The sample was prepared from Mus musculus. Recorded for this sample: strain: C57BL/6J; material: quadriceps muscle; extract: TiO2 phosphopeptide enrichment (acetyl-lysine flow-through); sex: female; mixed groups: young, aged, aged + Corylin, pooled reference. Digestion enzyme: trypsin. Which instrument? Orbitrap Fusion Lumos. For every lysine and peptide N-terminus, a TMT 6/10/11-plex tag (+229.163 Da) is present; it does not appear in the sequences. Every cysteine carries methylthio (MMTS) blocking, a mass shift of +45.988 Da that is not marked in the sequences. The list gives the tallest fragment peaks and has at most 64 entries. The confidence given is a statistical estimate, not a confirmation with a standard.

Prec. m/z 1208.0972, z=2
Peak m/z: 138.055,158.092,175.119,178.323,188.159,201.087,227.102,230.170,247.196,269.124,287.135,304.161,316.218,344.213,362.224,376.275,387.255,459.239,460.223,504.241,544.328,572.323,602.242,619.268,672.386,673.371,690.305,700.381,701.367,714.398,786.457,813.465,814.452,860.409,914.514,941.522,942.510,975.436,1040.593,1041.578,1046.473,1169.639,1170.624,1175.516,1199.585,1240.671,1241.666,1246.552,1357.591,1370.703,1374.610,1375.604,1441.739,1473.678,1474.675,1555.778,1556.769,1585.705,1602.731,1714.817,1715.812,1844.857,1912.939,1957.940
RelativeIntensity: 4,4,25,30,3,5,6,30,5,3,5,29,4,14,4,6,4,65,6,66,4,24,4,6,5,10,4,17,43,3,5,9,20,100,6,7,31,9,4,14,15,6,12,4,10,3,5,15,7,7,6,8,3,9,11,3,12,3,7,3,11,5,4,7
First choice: NDLQLQ[Deamidated]VQAEADGLADAEER [fairly high]; or NDLQ[Deamidated]LQVQAEADGLADAEER [very low]
Mods: deamidation on Q6
Molecular formula: C97[13C]4H164N27[15N]O40
Share of listed intensity explained: 73%
Backbone bonds with an ion: 17 of 19
Taxon: Mus musculus
Precursor neutral mass: 2414.180 Da
Peak assignments for the leading candidate:
- y1-NH3+, 158.092
- y1+, 175.119
- int. AE, 201.087
- intact tag, 230.170
- y2-NH3+, 287.135
- y2+, 304.161
- a1+, 316.218
- b1+, 344.213
- b2+, 459.239
- y4+, 504.241
- a3+, 544.328
- b3+, 572.323
- y5-NH3+, 602.242
- y5+, 619.268
- a4+, 672.386
- y6+, 690.305
- b4+, 700.381
- b5+, 813.465
- y8+, 860.409
- a6+, 914.514
- b6+, 942.510
- y9+, 975.436
- b7+, 1041.578
- y10+, 1046.473
- b8+, 1169.639
- y11+, 1175.516
- precursor-NH3++, 1199.585
- b9+, 1240.671
- y12+, 1246.552
- y13-NH3+, 1357.591
- y13+, 1374.610
- y13+ iso1, 1375.604
- y14+, 1473.678
- y14+ iso1, 1474.675
- b12+, 1555.778
- y15-NH3+, 1585.705
- y15+, 1602.731
- y16+, 1715.812